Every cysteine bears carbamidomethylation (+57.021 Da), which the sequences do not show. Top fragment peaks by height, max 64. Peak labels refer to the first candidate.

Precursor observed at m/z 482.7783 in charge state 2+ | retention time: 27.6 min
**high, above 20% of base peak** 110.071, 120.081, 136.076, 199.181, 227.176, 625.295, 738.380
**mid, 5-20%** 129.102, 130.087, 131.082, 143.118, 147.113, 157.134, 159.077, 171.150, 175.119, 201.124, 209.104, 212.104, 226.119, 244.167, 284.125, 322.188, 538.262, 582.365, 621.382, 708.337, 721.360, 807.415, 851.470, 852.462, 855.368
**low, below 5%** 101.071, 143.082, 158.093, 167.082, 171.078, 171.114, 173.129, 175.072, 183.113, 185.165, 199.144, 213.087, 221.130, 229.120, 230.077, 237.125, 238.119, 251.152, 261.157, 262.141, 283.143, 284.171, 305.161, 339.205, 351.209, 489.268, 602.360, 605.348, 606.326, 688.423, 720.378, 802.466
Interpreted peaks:
120.081	imm F
158.093	y1-NH3
173.129	int(LS-CO)
175.072	int(SS)
175.119	y1
183.113	int(LS-H2O)
199.181	a2
201.124	int(LS)
227.176	b2
305.161	y2-NH3
322.188	y2
538.262	y4
625.295	y5
721.360	y6-NH3
738.380	y6
851.470	y7
Proposed sequence: IILSSEFR (0.99)
Theoretical neutral mass: 963.5389 Da
Error: +3.2 ppm
Matched intensity: 53%
Bonds covered: 6 of 7
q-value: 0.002
Neutral mass: 963.542 Da

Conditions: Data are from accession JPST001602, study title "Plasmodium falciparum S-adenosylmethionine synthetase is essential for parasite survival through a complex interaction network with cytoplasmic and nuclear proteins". Sample details: organism: Plasmodium falciparum; strain: NF54; extract: streptavidin pull-down of biotinylated proteins; method: nanoLC-MS/MS Orbitrap Exploris 480 DDA positive mode. For digestion, trypsin was used. Method used for fragmentation: HCD.